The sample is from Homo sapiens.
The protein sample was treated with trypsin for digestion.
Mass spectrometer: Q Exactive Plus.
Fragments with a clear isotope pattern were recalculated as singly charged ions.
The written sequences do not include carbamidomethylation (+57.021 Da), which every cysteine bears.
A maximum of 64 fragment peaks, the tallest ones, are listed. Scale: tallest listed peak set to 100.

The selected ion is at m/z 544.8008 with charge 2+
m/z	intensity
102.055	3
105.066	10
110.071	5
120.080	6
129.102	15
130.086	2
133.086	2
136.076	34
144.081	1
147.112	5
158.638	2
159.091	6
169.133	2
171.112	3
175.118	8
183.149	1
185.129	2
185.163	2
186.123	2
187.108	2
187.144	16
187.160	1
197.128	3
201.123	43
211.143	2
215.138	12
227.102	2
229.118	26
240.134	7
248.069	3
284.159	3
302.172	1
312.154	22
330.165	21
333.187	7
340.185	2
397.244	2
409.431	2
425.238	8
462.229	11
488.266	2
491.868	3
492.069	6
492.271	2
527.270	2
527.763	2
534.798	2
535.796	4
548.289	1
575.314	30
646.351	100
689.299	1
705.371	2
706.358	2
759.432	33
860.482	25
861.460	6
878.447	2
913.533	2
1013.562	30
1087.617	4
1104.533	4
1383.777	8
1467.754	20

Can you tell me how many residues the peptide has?
A total of 10 residues.

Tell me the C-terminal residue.
Arginine, written R.

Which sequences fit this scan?
DLTIAIESAR, very high

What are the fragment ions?
102.055 (imm(E)); 175.118 (y1); 185.129 (IA internal); 187.144 (LT-CO internal); 197.128 (LT-H2O internal); 201.123 (a2); 215.138 (LT internal); 229.118 (b2); 302.172 (a3); 312.154 (b3-H2O); 330.165 (b3); 333.187 (y3); 425.238 (b4-H2O); 462.229 (y4); 535.796 (precursor-H2O++); 575.314 (y5); 646.351 (y6); 759.432 (y7); 860.482 (y8)

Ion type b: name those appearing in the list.
b2 and b3.

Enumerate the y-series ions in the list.
y1, y3, y4, y5, y6, y7 and y8.